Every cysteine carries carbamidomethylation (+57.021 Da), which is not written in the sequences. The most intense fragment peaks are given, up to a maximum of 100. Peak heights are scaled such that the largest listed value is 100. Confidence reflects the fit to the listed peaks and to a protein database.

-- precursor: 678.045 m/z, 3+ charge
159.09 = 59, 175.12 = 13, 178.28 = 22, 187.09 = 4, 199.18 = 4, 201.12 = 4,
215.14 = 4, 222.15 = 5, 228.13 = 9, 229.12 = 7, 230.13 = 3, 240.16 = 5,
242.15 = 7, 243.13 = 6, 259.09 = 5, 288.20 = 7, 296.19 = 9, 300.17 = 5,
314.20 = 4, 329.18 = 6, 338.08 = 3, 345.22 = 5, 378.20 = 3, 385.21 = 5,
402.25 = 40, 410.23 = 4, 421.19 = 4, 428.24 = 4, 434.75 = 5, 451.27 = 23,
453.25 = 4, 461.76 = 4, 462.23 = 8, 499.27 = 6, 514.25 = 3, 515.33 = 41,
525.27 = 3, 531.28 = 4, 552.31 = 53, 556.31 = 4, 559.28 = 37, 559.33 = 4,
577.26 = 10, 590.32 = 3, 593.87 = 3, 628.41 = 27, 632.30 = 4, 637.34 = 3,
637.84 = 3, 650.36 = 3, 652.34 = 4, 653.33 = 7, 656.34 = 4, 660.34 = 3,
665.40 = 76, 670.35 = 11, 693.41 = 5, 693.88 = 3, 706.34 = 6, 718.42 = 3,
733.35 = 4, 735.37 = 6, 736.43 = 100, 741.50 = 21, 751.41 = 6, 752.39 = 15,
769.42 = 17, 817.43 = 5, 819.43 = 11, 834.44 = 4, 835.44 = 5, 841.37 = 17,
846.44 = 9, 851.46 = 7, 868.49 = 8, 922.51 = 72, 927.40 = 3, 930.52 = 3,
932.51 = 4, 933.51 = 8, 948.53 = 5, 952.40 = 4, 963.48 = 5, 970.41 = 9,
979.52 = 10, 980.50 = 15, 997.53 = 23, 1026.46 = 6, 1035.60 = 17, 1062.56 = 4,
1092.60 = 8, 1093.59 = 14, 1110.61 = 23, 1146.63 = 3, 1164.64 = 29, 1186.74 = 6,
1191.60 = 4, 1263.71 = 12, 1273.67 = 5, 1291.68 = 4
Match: LNTLNNVVELWALTYLR
Estimated probability: 99%
Molecular formula: C94H150N24O26
Theoretical neutral mass: 2031.1153 Da
Intensity explained: 59%
Bonds covered: 14 of 16
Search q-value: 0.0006
Observed mass: 2031.113 Da
Stretches of unproven order: L1-N2, L4-N5
Annotated peaks: 736.43 -> y6 | 665.40 -> y5 | 922.51 -> y7 | 159.09 -> imm W | 552.31 -> y4 | 1164.64 -> y9 | 451.27 -> y3 | 1110.61 -> b10 | 997.53 -> b9 | 1035.60 -> y8 | 769.42 -> b7 | 752.39 -> b7-17 | 980.50 -> b9-17 | 1093.59 -> b10-17 | 175.12 -> y1 | 1263.71 -> y10 | 670.35 -> b6 | 979.52 -> b9-18 | 228.13 -> b2 | 868.49 -> b8 | 1092.60 -> b10-18 | 288.20 -> y2 | 229.12 -> internal VE | 851.46 -> b8-17 | 653.33 -> b6-17 | 243.13 -> internal EL | 751.41 -> b7-18 | 329.18 -> b3 | 300.17 -> internal LW | 453.25 -> y7-17(2+) | 201.12 -> internal VE-28 | 215.14 -> internal TL | 461.76 -> y7(2+) | 556.31 -> b5 | 652.34 -> b6-18 | 718.42 -> y6-18 | 1146.63 -> y9-18 | 378.20 -> internal LTY

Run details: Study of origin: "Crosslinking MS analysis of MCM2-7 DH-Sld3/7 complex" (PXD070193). The origin of the sample is Saccharomyces cerevisiae. Experimental condition: run type: fraction series; material: purified MCM2-7 double hexamer-Sld3/Sld7 protein complex; treatment: BS3 crosslinking; dose: 5 mM BS3; extract: tryptic peptides, size exclusion enriched crosslinked peptides; fraction: SEC fraction 8. Protein digestion was performed with trypsin. The measurements were made on Orbitrap Fusion Lumos.